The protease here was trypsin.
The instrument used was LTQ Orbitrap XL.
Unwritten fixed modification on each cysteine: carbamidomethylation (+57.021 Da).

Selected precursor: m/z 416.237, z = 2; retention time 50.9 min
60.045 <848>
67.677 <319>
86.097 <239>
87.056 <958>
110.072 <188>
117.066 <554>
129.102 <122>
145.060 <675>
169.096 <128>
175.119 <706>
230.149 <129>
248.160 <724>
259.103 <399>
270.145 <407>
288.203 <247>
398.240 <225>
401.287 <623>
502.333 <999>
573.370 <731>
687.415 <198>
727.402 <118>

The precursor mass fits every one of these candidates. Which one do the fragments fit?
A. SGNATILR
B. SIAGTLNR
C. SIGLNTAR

Answer A: SGNATILR. Matched b and y ions: 8 for A, 1 for B and 1 for C.

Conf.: 0.99
Explained peaks: 502.333 y4, 87.056 N immonium, 60.045 a1, 573.370 y5, 175.119 y1, 145.060 b2, 401.287 y3, 117.066 a2, 259.103 b3, 288.203 y2, 86.097 L/I immonium, 687.415 y6, 727.402 y7-NH3